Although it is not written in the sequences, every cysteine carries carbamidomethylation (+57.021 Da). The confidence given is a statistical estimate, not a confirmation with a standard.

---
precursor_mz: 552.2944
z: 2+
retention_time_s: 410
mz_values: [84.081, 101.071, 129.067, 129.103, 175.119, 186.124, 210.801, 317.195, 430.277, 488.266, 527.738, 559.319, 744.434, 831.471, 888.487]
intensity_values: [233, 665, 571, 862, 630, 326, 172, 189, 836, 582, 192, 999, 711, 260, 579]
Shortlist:
- GASGSGKELAAR | firm, 99%
PTMs: none; From protein: Fis family two component sigma-54 specific transcriptional regulator (HYPDE_30318, N0B417); Location: 170-181
Peak annotations:
m/z 84.081: imm K-NH3
m/z 101.071: a2
m/z 129.067: b2
m/z 175.119: y1
m/z 186.124: internal GK
m/z 317.195: y3
m/z 430.277: y4
m/z 488.266: y10^2+
m/z 559.319: y5
m/z 744.434: y7
m/z 831.471: y8
m/z 888.487: y9

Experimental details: Organism(s): Hyphomicrobium sp. MC8b. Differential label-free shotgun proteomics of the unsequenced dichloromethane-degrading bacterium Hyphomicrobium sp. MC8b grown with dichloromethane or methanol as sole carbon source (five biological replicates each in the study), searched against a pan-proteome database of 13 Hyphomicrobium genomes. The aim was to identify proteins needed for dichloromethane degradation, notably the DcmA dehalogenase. The sample: strain: MC8b; material: cells; medium: mineral minimal medium; time: exponential phase; genome: PRJEB40967. Proteins were proteolysed with trypsin. Measured on Q Exactive HF.